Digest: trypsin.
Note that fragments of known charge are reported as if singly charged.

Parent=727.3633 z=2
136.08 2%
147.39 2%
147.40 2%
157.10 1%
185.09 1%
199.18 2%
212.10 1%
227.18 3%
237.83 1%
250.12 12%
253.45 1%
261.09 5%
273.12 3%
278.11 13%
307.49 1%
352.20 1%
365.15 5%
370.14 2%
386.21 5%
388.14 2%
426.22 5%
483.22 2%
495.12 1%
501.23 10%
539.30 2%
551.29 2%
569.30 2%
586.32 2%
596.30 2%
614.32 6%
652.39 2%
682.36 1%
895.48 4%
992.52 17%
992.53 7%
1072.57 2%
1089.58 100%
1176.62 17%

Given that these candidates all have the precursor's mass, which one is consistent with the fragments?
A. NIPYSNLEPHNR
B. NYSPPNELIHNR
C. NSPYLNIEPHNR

Candidate B: NYSPPNELIHNR. Matched b and y ions per candidate: 1 for A, 9 for B and 2 for C.

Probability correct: 99%
Matched peaks: y3 = 426.22, y4 = 539.30, y5 = 652.39, y7 = 895.48, y8 = 992.53, y9 = 1089.58, y10 = 1176.62, b2 = 278.11, b3 = 365.15, y9-NH3 = 1072.57, b2-NH3 = 261.09, a2 = 250.12, internal-SP-CO = 157.10, internal-SP = 185.09, internal-LI-CO = 199.18, internal-PN = 212.10, internal-LI = 227.18, internal-PPNEL = 551.29, immonium Y = 136.08